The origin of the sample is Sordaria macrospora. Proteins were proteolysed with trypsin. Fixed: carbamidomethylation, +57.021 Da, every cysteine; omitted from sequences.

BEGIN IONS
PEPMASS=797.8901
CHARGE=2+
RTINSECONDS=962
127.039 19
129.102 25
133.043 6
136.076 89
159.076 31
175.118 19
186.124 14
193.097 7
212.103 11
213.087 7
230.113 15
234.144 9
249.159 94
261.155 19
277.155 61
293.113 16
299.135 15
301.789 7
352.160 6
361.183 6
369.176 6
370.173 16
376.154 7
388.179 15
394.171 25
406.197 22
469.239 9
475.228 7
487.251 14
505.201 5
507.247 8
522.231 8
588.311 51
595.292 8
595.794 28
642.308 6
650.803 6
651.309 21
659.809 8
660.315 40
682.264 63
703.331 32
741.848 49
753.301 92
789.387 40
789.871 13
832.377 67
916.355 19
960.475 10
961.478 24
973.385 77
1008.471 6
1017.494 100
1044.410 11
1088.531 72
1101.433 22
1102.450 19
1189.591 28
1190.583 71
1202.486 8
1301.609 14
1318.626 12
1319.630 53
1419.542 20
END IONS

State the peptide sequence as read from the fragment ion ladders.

At charge 2+, a precursor m/z of 797.8901 gives a neutral mass of 1593.766 Da.

For the y series, read from the C-terminus and start from water plus a proton (19.018):
y1 175.118: +156.100 = R
y 361.183: +186.065 = possibly W, or A + D, or E + G (order not shown)
y 475.228: +114.045 = N
y 588.311: +113.083 = L/I
y 703.331: +115.020 = D
y 832.377: +129.046 = E
y 960.475: +128.098 = K
y 1017.494: +57.019 = G
y 1088.531: +71.037 = A
y 1189.591: +101.060 = T
y 1318.626: +129.035 = E
Last y ion to whole peptide (MH+): 276.15 = possibly L/I + Y (order not shown)

In the b series, reading runs from the N-terminus and begins at a proton (1.007):
b2 277.155: +276.148 = possibly L/I + Y (order not shown)
b3 406.197: +129.042 = E
b4 507.247: +101.050 = T

Result: <276.148>ETAGKEDLN<186.065>R, incomplete where a mass is shown. Mass does not tell L from I, so L stands for either.

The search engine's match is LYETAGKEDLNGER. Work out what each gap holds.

276.148: LY, 276.147 by calculation
186.065: GE, 186.064 by calculation
Its calculated mass is 1593.763 Da, and the precursor gives 1593.766.

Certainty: 99%
Peak identities: 136.076 imm Y | 175.118 y1 | 186.124 internal GK | 212.103 internal TAG-H2O | 230.113 internal TAG | 249.159 a2 | 277.155 b2 | 293.113 internal YE | 361.183 y3 | 406.197 b3 | 475.228 y4 | 507.247 b4 | 588.311 y5 | 595.292 y11++ | 650.803 y12-H2O++ | 651.309 y12-NH3++ | 659.809 y12++ | 703.331 y6 | 789.387 parent-NH3++ | 832.377 y7 | 960.475 y8 | 1017.494 y9 | 1088.531 y10 | 1189.591 y11 | 1301.609 y12-NH3 | 1318.626 y12